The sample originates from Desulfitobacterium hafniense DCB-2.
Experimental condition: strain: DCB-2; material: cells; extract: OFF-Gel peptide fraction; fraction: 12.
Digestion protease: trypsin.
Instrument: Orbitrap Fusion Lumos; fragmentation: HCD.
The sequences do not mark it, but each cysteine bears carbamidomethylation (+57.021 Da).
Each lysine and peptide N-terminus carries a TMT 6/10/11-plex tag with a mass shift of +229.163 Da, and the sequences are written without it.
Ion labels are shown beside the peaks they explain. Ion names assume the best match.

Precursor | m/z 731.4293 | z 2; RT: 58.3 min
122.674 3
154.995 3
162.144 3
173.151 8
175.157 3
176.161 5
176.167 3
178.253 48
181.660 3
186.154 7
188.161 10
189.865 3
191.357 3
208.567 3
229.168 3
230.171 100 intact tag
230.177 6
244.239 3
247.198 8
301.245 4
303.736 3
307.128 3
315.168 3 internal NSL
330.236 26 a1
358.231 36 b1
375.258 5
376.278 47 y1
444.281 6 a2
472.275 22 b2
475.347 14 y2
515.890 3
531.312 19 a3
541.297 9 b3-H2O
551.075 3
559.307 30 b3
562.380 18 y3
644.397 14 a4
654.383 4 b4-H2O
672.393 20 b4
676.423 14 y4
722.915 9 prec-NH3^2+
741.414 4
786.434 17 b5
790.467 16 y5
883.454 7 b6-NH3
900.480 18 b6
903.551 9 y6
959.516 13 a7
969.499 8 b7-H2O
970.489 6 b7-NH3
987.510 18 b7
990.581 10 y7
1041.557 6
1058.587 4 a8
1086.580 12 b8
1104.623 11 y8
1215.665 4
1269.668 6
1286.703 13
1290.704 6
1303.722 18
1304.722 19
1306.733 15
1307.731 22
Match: QNSLNNSVK
Estimated probability: 99%
Other contenders: none found
PTMs: only the fixed ones | Chemical formula: C56[13C]8H110N16[15N]2O20 | Theoretical neutral mass: 1460.8353 Da | Mass error: +6.0 ppm | Bond coverage: 8 of 8 | Protein: Serine protease (Dhaf_3307, B8G2H5) | Location: 321-329 | Protein's organism: Desulfitobacterium hafniense | Order taken from the database: none